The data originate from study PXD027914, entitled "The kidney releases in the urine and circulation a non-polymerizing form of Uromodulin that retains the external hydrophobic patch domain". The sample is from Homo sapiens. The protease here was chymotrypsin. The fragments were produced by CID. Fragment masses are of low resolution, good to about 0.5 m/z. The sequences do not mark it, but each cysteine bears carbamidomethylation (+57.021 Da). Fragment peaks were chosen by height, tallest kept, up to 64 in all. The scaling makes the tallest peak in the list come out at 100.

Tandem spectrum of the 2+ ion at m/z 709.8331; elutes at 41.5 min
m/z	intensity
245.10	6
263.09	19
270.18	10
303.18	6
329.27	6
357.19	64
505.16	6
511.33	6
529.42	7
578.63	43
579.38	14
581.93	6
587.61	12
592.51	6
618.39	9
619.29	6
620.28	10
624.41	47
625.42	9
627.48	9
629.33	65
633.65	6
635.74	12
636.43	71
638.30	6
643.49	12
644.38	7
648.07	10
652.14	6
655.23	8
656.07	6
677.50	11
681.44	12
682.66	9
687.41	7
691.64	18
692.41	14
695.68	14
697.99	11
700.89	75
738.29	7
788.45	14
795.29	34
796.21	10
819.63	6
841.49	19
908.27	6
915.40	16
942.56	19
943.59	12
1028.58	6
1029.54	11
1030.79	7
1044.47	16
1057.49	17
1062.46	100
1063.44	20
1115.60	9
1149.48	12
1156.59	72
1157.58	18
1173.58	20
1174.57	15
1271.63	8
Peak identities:
| m/z | ion |
|---|---|
| 245.10 | y2-H2O |
| 263.09 | y2 |
| 270.18 | b2 |
| 329.27 | a3 |
| 357.19 | b3 |
| 511.33 | b5 |
| 529.42 | b10(2+) |
| 624.41 | b6 |
| 625.42 | b6 isotope |
| 636.43 | b12(2+) |
| 681.44 | b7 |
| 700.89 | prec-H2O(2+) |
| 738.29 | y6 |
| 795.29 | y7 |
| 796.21 | y7 isotope |
| 841.49 | b8 |
| 908.27 | y8 |
| 942.56 | b9 |
| 943.59 | b9 isotope |
| 1029.54 | a10 |
| 1044.47 | y10-H2O |
| 1057.49 | b10 |
| 1062.46 | y10 |
| 1063.44 | y10 isotope |
| 1149.48 | y11 |
| 1156.59 | b11 |
| 1157.58 | b11 isotope |
| 1271.63 | b12 |
Best match: RLSPGLGCTDVDE
Confidence: almost certain
Formula: C57H95N17O23S
Monoisotopic mass: 1417.6507 Da
Mass error: +0.6 ppm
Matched intensity: 62%
Cleavages seen: 10 of 12
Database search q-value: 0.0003
Organism: Homo sapiens
Order taken from the database: R1-L2, P4-G5